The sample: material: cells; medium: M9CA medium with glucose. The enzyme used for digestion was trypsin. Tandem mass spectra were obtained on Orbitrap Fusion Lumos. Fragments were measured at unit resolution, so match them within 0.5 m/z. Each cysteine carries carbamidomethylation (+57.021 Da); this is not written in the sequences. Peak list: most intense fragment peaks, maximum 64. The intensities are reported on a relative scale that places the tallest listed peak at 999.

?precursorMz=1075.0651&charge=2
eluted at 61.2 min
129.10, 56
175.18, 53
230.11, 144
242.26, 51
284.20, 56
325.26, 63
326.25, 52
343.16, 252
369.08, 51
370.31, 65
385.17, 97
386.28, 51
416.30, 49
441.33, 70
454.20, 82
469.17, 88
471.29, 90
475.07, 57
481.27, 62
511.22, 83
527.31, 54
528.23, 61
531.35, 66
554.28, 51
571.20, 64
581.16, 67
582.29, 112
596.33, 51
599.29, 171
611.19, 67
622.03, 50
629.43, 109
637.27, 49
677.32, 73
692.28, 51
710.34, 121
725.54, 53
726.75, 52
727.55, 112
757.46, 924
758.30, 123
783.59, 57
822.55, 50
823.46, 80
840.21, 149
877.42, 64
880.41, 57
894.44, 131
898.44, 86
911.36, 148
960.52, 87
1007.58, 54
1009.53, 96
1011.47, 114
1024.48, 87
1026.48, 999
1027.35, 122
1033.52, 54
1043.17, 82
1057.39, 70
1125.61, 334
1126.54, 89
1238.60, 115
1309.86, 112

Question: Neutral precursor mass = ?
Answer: That works out to 2148.116 Da: (m/z − 1.00728) × 2.

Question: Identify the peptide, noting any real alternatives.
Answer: NDLQGAQLAIVPGDPERVEK 99%

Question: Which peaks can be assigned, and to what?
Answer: 129.10 y1-18, 230.11 b2, 325.26 b3-18, 343.16 b3, 454.20 b4-17, 471.29 b4, 511.22 b5-17, 528.23 b5, 531.35 y4, 571.20 a6, 581.16 b6-18, 582.29 b6-17, 599.29 b6, 710.34 b7-17, 727.55 b7, 757.46 y6, 758.30 y6 M+1, 822.55 b8-18, 823.46 b8-17, 840.21 y16^2 or b8, 894.44 b9-17, 911.36 b9, 960.52 y18^2, 1007.58 b10-17, 1024.48 b10, 1026.48 y9, 1027.35 y9 M+1, 1125.61 y10, 1126.54 y10 M+1, 1238.60 y11, 1309.86 y12

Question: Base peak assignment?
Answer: The peak at m/z 1026.48 belongs to y9, i.e. the last 9 residues (PGDPERVEK), charge 1+.

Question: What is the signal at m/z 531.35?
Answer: That's y4 at m/z 531.35, in other words the last 4 residues (RVEK), charge 1+.

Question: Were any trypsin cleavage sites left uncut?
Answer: 1; cleavage was missed after R17.